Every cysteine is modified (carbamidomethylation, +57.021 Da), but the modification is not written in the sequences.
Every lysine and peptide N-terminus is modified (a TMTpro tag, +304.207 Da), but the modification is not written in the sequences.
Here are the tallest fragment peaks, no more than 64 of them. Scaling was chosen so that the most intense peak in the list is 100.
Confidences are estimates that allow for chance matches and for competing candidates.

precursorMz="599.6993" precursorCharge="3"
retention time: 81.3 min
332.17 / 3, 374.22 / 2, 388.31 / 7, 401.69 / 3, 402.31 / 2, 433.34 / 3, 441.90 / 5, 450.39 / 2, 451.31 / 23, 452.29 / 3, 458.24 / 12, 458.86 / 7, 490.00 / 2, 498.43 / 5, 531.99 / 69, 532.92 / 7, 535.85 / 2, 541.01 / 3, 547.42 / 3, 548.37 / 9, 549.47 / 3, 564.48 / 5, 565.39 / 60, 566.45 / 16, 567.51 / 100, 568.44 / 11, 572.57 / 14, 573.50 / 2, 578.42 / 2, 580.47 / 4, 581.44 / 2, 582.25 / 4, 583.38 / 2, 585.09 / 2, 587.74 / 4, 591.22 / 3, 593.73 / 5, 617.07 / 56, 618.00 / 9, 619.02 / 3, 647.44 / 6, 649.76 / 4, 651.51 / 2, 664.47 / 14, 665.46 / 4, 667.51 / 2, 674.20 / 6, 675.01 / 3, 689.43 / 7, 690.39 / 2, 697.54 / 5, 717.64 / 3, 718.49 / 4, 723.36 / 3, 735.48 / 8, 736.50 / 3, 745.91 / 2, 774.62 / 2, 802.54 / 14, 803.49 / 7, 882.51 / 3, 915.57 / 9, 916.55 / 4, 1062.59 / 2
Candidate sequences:
1. DVVAIIM(+15.99)AVNK (confidence 0.99)
Monoisotopic mass: 1796.0727 Da
Error: +1.9 ppm
Cleavages seen: 6 of 10
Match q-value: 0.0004
Protein: Rod cGMP-specific 3',5'-cyclic phosphodiesterase subunit alpha (PDE6A, P16499)
Position in protein: 187-197
Species: Homo sapiens
Residues the ladder does not order: D1-I5
Marked peaks: 441.90 y5++ | 451.31 y1 | 452.29 y1 iso1 | 458.24 b6++ | 498.43 y6++ | 531.99 b7++ | 548.37 y2-NH3 | 549.47 y2-NH3 iso1 | 565.39 y2 | 566.45 y2 iso1 | 567.51 b8++ | 617.07 b9++ | 647.44 y3-NH3 | 664.47 y3 | 665.46 y3 iso1 | 718.49 y4-NH3 | 735.48 y4 | 736.50 y4 iso1 | 802.54 b5 | 803.49 b5 iso1 | 882.51 y5 | 915.57 b6 | 916.55 b6 iso1 | 1062.59 b7

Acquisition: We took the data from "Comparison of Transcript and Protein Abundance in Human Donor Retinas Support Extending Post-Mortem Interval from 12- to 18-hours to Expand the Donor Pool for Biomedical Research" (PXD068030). Organism of origin: Homo sapiens. Recorded for this sample: material: retina (macular punch inferior to fovea); mixed in multiplex: post-mortem interval 12 h and 18 h, 7 donors; fraction: high pH fraction 34% acetonitrile. Protein digestion was performed with trypsin. The measurements used Orbitrap Eclipse as the mass spectrometer and CID for fragmentation. The fragment scans are low resolution (about ±0.5 m/z).